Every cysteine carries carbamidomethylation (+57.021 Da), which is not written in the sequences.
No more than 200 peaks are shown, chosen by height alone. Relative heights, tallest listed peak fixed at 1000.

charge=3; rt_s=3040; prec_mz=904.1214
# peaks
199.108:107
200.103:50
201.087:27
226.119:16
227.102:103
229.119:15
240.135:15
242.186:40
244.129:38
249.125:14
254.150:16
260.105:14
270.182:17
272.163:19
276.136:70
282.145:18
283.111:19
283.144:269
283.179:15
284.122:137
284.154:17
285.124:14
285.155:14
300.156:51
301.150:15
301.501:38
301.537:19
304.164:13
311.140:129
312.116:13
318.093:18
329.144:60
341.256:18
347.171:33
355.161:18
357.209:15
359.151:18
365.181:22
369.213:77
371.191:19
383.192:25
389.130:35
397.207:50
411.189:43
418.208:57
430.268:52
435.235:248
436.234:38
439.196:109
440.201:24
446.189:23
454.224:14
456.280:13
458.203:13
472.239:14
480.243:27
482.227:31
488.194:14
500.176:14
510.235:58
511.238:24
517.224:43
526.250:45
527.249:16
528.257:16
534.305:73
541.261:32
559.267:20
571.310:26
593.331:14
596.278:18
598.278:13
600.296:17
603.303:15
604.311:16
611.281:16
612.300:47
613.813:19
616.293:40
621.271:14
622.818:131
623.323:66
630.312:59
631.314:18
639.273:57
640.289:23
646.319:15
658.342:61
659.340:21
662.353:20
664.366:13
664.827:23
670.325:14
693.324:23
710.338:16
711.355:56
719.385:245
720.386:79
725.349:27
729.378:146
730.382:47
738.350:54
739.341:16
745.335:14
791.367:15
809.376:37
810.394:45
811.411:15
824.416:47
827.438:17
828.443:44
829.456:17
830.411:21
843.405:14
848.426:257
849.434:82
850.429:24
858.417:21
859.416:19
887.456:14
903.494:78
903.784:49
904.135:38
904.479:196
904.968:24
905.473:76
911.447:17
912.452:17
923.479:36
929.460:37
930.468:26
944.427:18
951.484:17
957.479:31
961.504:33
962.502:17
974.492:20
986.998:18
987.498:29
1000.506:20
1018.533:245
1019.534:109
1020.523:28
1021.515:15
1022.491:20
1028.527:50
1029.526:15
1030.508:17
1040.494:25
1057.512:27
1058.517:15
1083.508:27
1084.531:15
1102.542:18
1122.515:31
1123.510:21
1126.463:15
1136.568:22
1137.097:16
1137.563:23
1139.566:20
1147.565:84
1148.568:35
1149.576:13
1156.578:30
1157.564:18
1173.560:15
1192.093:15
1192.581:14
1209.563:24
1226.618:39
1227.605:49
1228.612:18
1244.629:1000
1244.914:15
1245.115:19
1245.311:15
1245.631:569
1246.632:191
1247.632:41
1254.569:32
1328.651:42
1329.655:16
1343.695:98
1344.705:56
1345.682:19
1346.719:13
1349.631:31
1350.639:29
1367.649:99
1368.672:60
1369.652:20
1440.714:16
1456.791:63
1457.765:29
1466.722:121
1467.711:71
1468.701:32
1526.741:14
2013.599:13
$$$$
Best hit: YFQAEVASDDKLVPEGIEGQVPYR
P(correct): 99%
Calculated mass: 2709.3286 Da
Mass error: +5.1 ppm
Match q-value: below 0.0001
Taxon: Streptomyces peucetius
Observed mass: 2709.342 Da
Order taken from the database: Y1-F2, S8-D10, P22-R24
Peak identities: 1244.629 -> y(11) | 283.144 -> a(2) | 848.426 -> y(7) | 435.235 -> y(3) | 719.385 -> y(6) | 1018.533 -> y(9) | 284.122 -> internal PEG | 622.818 -> y(11)^2 | 311.140 -> b(2) | 1466.722 -> b(13) | 439.196 -> b(3) | 1019.534 -> y(9) M+1 | 199.108 -> internal PE-CO | 227.102 -> internal PE | 1367.649 -> b(12) | 1343.695 -> y(12) | 1147.565 -> y(10) | 849.434 -> y(7) M+1 | 720.386 -> y(6) M+1 | 534.305 -> y(4) | 276.136 -> internal FQ | 623.323 -> y(11)^2 M+1 | 1456.791 -> y(13) | 329.144 -> internal QAE | 510.235 -> b(4) | 418.208 -> y(3)-NH3 | 639.273 -> b(5) | 1344.705 -> y(12) M+1 | 738.350 -> b(6) | 300.156 -> internal AEV | 397.207 -> internal PEGI | 200.103 -> internal QA | 1227.605 -> y(11)-NH3 | 526.250 -> internal PEGIE | 242.186 -> internal KL | 1226.618 -> y(11)-H2O | 436.234 -> y(3) M+1 | 244.129 -> internal DK | 809.376 -> b(7) | 389.130 -> internal ASDD | 1148.568 -> y(10) M+1 | 961.504 -> y(8) | 347.171 -> internal FQA | 1254.569 -> b(11) | 1349.631 -> b(12)-H2O | 1350.639 -> b(12)-H2O M+1 | 987.498 -> b(18)-H2O^2 | 725.349 -> b(13)-NH3^2 | 201.087 -> internal AE | 383.192 -> internal VPEG | 511.238 -> b(4) M+1 | 440.201 -> b(3) M+1 | 446.189 -> internal SDDK | 1136.568 -> y(21)^2 | 830.411 -> y(7)-H2O | 1000.506 -> y(9)-H2O | 662.353 -> y(5) | 371.191 -> internal AEVA | 613.813 -> y(11)-H2O^2 | 986.998 -> y(18)^2 | 1228.612 -> y(11)-NH3 M+1 | 282.145 -> internal AEV-H2O | 341.256 -> internal KLV | 318.093 -> internal SDD | 951.484 -> y(17)^2 | 962.502 -> y(8) M+1 | 527.249 -> internal PEGIE M+1 | 611.281 -> a(5) | 229.119 -> internal EV | 1126.463 -> b(10) | 1192.093 -> y(22)-NH3^2 | 791.367 -> b(7)-H2O | 472.239 -> internal DDKL | 285.155 -> internal GQV | 285.124 -> internal PEG M+1 | 621.271 -> b(5)-H2O | 456.280 -> internal DKLV | 1149.576 -> y(10) M+2

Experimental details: Taxon: Streptomyces peucetius subsp. caesius. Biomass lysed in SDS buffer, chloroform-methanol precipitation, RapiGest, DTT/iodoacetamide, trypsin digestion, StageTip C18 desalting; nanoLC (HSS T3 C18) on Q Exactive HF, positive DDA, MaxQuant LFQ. The proteins had been digested by trypsin. How were the spectra acquired? On Q Exactive HF, using HCD.